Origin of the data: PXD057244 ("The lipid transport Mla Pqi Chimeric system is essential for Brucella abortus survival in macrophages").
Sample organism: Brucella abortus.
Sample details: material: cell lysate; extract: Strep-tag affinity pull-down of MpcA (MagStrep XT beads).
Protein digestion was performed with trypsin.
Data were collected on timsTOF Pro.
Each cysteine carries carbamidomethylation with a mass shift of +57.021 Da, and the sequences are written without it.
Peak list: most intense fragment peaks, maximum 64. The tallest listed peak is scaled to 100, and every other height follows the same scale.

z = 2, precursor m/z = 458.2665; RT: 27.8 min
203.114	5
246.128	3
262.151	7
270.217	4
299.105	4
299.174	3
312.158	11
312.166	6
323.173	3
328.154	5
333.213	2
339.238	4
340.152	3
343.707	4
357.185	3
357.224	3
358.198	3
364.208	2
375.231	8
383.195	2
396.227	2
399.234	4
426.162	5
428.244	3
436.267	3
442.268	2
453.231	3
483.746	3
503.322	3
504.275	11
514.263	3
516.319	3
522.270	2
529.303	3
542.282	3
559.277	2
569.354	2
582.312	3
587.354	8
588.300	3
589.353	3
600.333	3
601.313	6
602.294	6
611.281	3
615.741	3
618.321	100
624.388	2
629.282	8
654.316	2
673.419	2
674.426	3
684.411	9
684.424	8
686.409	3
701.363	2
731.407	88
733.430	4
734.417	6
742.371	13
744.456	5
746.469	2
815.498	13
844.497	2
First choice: ALINELSR [99%]
Elemental formula: C39H70N12O13
Backbone bonds with an ion: 6 of 7
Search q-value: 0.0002
Protein: 2-oxoglutarate dehydrogenase E1 component (sucA, Q57AX5)
Protein positions: 925-932
Protein's organism: Brucella abortus
Precursor neutral mass: 914.518 Da
Order not shown by the fragments: S7-R8
Fragment assignments: y2 = 262.151, a3 = 270.217, y3-H2O = 357.224, y3 = 375.231, y4 = 504.275, y5 = 618.321, y6 = 731.407, y7 = 844.497
Likely co-fragmented peptide: VAAGLGLSVK, charge 2, m/z 457.79; its peaks: b4 = 299.174, y3 = 333.213, y5 = 503.322, y9 = 815.498